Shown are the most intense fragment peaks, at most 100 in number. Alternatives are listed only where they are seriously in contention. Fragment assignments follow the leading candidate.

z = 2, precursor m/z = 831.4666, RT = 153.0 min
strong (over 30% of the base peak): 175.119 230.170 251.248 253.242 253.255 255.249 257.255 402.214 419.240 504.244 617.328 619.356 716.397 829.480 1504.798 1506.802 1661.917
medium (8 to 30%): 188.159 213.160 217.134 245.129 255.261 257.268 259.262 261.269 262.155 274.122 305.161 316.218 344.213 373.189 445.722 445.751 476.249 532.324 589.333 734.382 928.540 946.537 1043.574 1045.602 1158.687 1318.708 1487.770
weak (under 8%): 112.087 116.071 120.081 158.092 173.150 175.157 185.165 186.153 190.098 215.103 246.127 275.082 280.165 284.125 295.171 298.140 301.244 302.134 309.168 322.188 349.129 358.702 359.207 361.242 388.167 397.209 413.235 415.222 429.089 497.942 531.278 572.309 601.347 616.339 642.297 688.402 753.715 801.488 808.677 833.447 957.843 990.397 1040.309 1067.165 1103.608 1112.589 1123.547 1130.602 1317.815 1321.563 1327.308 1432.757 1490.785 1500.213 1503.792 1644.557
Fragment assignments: y1 +R at 175.119, y2 +F at 322.188, y3 +P at 419.240, y4 +L at 532.324, y5 +S at 619.356, y6 +D at 734.382, y7 +V at 833.447, y8 +L at 946.537, y9 +V at 1045.602, y10 +I at 1158.687, y11 +C(+57.02) at 1318.708, b1 +(+229.16)-N at 344.213, b2 +C(+57.02) at 504.244, b3 +I at 617.328, b4 +V at 716.397, b5 +L at 829.480, b6 +V at 928.540, b7 +D at 1043.574, b8 +S at 1130.602, y1-NH3 at 158.092, y2-NH3 at 305.161, y3-NH3 at 402.214, y5-H2O at 601.347, b8-H2O at 1112.589, a1 at 316.218, a2 at 476.249, a3 at 589.333, a4 at 688.402, a5 at 801.488, parent at 1661.917, int. IV-CO at 185.165, int. IV at 213.160, int. VD at 215.103, int. PF-CO at 217.134, int. PF at 245.129, int. C(+57.02)I-CO at 246.127, int. C(+57.02)I at 274.122, int. VDS-H2O at 284.125, int. VDS at 302.134, int. C(+57.02)IV at 373.189, int. LVDS at 415.222, immonium R-NH3 at 112.087, immonium F at 120.081, cleaved tag at 230.170
Peptide candidates:
- (+229.16)-NC(+57.02)IVLVDSLPFR [confident, 99%]
PTMs: a TMT 6/10/11-plex tag on the N-terminus and carbamidomethylation on C2; Chemical formula: C72[13C]4H125N18[15N]O20S; Calculated mass: 1660.9174 Da; Mass error: +0.8 ppm; Bond coverage: 11 of 11; Protein: 40S ribosomal protein S8 (A0A3Q2EBP2); Species: Cyprinodon variegatus; Stretches of unproven order: none

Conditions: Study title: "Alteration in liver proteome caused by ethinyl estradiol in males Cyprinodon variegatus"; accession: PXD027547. The sample was prepared from Cyprinodon variegatus. Peptides were produced with trypsin as the protease. Acquired on LTQ Orbitrap Elite.